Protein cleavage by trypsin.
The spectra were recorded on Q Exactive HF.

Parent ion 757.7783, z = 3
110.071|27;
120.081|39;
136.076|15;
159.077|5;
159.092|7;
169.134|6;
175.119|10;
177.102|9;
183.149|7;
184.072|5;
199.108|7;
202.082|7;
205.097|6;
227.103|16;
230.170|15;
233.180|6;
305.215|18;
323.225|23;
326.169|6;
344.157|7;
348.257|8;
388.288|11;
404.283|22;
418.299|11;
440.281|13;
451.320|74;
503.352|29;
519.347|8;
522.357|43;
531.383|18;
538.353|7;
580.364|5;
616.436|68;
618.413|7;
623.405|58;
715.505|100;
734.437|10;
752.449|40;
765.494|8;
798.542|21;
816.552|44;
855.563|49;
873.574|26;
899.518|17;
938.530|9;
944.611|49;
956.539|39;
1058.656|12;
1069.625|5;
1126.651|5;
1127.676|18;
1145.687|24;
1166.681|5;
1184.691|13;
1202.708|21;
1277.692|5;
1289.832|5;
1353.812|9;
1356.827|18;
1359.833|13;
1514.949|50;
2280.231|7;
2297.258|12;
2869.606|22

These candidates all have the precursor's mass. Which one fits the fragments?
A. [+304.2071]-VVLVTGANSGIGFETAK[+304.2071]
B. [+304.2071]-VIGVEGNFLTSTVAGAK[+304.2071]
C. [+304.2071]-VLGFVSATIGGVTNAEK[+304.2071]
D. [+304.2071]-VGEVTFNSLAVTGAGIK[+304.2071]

Pick A, [+304.2071]-VVLVTGANSGIGFETAK[+304.2071]. b and y ions matched to peaks: 18 for A, 3 for B, 3 for C and 2 for D.

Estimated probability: 99%
Ions assigned:
mz,ion
451.320,y1 +K[+304.2071]
522.357,y2 +A
623.405,y3 +T
752.449,y4 +E
899.518,y5 +F
956.539,y6 +G
1069.625,y7 +I
1126.651,y8 +G
404.283,b1 +[+304.2071]-V
503.352,b2 +V
616.436,b3 +L
715.505,b4 +V
816.552,b5 +T
873.574,b6 +G
944.611,b7 +A
1058.656,b8 +N
1145.687,b9 +S
1202.708,b10 +G
734.437,y4-H2O
938.530,y6-H2O
798.542,b5-H2O
855.563,b6-H2O
1127.676,b9-H2O
1184.691,b10-H2O
159.077,internal TG
177.102,internal GF-CO
184.072,internal NS-H2O
202.082,internal NS
205.097,internal GF
344.157,internal TGAN
120.081,immonium F
305.215,intact tag